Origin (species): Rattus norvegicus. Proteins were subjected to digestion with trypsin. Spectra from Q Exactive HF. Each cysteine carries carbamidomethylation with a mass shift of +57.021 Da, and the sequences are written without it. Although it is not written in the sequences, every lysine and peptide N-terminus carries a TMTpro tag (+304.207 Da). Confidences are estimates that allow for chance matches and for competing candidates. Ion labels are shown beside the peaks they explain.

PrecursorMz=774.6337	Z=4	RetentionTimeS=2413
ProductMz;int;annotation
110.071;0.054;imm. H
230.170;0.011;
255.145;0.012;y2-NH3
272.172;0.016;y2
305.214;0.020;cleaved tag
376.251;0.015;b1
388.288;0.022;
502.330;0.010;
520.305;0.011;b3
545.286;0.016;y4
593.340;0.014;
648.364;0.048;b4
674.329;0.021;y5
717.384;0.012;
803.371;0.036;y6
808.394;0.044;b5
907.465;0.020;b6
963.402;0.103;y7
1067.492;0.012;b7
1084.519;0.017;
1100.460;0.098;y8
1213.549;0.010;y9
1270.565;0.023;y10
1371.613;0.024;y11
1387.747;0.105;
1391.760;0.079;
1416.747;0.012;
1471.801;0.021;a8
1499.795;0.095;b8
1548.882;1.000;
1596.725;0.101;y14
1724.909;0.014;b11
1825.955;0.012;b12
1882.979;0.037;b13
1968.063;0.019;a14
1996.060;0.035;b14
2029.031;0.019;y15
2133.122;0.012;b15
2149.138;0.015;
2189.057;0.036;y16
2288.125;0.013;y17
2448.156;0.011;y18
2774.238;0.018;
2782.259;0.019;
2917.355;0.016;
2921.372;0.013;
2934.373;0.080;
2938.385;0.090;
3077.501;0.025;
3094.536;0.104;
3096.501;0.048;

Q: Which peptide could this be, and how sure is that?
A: ASGQCVCKPGATGLHCEECLPR
Confidence: 99%

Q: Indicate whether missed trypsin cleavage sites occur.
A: No.

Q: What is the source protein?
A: Basement membrane-specific heparan sulfate proteoglycan core protein (Lama1, D4A409), residues 1531 to 1552; the same sequence is also encoded elsewhere (other genes: 1).

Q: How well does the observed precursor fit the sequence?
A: Theory gives m/z 774.6339; the error is then -0.3 ppm.

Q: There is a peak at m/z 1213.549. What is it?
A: The signal at m/z 1213.549 corresponds to y9, namely the last 9 residues (LHCEECLPR), charge 1+.